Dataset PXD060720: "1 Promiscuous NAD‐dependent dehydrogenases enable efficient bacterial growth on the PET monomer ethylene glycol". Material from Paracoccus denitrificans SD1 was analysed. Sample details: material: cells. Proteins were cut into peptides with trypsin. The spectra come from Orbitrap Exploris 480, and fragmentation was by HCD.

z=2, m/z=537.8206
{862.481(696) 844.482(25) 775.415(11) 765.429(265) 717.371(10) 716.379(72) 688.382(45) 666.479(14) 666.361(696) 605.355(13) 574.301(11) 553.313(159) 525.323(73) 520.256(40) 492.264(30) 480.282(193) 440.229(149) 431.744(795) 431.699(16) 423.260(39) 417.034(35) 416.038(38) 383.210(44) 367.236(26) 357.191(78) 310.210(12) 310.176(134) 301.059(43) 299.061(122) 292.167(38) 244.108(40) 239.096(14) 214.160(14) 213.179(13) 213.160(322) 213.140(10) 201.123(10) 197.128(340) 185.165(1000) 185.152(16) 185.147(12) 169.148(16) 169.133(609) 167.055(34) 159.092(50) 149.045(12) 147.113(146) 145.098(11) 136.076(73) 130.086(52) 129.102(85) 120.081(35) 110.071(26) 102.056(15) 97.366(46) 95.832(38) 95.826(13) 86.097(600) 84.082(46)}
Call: VLPVWGLYK
ID confidence: high
Could also be: nothing close
Mass error: -0.7 ppm
Share of listed intensity explained: 89%
Protein's organism: Paracoccus denitrificans
Precursor neutral mass: 1073.627 Da
Residues whose order the peaks leave open: V1-L2
Ion assignments: [(147.11, "y1"), (310.18, "y2"), (423.26, "y3"), (480.28, "y4"), (666.36, "y5"), (765.43, "y6"), (862.48, "y7"), (431.74, "y7 2+"), (213.16, "b2"), (310.21, "b3"), (129.10, "y1-H2O"), (130.09, "y1-NH3"), (292.17, "y2-H2O"), (185.17, "a2"), (169.13, "PV-CO internal"), (197.13, "PV internal"), (244.11, "WG internal"), (357.19, "WGL internal"), (383.21, "PVW internal"), (440.23, "PVWG internal"), (520.26, "WGLY internal"), (553.31, "PVWGL internal"), (716.38, "PVWGLY internal"), (84.08, "imm K-NH3"), (86.10, "imm L/I"), (136.08, "imm Y"), (159.09, "imm W")]